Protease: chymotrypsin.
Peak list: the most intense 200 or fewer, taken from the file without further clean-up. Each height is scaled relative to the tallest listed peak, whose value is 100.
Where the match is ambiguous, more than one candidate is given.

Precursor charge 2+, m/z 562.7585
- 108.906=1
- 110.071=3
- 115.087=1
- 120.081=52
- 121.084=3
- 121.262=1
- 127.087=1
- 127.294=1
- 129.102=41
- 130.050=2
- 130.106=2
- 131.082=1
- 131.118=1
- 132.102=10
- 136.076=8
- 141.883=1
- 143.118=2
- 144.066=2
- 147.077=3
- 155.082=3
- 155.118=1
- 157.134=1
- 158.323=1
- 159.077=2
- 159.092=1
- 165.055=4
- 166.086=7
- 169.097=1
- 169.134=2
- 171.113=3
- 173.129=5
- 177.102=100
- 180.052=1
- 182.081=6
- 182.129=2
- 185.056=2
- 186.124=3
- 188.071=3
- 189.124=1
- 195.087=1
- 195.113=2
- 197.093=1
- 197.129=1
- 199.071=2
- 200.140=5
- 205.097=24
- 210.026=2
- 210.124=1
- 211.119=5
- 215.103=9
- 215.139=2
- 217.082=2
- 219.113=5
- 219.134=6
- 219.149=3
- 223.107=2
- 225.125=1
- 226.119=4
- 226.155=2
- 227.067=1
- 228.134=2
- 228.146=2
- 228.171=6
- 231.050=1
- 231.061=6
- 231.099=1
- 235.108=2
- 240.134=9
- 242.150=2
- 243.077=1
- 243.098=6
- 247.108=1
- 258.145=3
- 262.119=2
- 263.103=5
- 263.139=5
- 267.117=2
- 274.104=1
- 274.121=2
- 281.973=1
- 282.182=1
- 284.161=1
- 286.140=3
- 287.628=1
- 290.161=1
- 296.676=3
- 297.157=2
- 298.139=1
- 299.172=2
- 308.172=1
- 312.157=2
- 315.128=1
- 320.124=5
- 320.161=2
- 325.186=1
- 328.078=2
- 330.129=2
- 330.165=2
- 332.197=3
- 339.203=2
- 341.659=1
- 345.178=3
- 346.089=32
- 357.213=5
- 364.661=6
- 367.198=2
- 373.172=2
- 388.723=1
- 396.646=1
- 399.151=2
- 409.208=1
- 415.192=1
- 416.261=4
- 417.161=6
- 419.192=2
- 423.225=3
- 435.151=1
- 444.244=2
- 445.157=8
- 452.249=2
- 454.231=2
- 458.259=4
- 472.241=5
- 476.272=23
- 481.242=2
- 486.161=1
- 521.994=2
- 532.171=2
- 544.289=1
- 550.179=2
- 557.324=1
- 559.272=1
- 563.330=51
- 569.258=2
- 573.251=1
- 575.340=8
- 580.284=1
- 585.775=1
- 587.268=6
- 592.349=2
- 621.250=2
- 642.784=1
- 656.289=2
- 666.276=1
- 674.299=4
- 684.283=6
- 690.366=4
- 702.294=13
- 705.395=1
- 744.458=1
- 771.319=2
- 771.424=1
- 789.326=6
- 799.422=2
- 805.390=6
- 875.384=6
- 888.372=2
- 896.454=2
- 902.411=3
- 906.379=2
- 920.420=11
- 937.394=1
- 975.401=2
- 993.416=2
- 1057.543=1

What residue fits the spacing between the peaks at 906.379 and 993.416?
Gap of 87.037 observed, consistent with residue mass 87.032 for serine (S).

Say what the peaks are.
120.08  F immonium
121.08  F immonium+i
132.10  y1
177.10  a2
199.07  int ES-H2O
205.10  b2
215.10  int DV
217.08  int ES
219.13  y2
228.17  int VK
231.06  int DD
235.11  int FD-CO
240.13  int KE-H2O
258.15  int KE
263.10  int FD
320.12  b3
330.13  int DDV
330.17  y3-H2O
339.20  int VKE-H2O
345.18  int KES
346.09  int DDD
357.21  int VKE
435.15  b4
444.24  int VKES
445.16  int DDDV
458.26  y4-H2O
472.24  int DVKE
476.27  y4
532.17  b5-H2O
550.18  b5
557.32  y5-H2O
575.34  y5
690.37  y6
805.39  y7
888.37  b8-H2O
902.41  y8-H2O
906.38  b8
920.42  y8
975.40  b9-H2O
993.42  b9

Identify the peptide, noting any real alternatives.
GFDDDVKESL, secure, 99%

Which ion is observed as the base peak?
Identity of m/z 177.102: a2 - the first 2 residues (GF), charge 1+, minus CO.

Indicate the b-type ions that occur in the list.
b2, b3, b4, b5, b8 and b9.

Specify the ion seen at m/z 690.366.
The peak at m/z 690.366 comes from y6, that is, the last 6 residues (DVKESL), charge 1+.

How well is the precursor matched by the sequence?
Compared with the calculated m/z (562.7589), the error amounts to -0.8 ppm.